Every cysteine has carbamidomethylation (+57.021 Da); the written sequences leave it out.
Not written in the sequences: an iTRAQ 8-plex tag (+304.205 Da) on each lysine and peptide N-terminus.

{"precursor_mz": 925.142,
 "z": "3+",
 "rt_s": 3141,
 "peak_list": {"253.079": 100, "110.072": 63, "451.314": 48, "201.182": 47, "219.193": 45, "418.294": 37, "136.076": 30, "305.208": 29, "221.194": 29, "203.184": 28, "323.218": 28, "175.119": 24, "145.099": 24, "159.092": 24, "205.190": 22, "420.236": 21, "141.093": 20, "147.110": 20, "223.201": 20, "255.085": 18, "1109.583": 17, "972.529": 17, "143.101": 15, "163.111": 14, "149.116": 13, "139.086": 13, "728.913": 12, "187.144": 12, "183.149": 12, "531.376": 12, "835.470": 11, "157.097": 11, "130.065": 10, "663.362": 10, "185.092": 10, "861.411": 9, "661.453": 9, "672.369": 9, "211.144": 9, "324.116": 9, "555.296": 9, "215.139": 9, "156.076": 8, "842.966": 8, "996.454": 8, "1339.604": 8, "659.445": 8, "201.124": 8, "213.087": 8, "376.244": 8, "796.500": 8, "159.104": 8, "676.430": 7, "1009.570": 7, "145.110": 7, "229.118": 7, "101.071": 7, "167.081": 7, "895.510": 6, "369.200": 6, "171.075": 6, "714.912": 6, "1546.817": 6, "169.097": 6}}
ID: DMTSEQLDDVLLHHTEIVFAR
Probability: 0.90
Not ruled out: n/a
Formula: C114[13C]7H193N32[15N]O39S | Theoretical neutral mass: 2772.4059 Da | Neutral mass: 2772.404 Da | Order taken from the database: M2-Q6, L7-D9, V10-L12, T15-A20
Peak annotations:
101.071,immonium Q
110.072,immonium H
175.119,y1
420.236,b1
555.296,y9^2+
835.470,y7
972.529,y8
996.454,b6
1109.583,y9
1339.604,b9

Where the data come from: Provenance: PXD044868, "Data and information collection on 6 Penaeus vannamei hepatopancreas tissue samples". The sample was obtained from Penaeus vannamei. Sample details: material: hepatopancreas; treatment: white spot syndrome virus infection; time: 12 h post infection. Cleavage enzyme: trypsin. Note that the instrument was Q Exactive HF.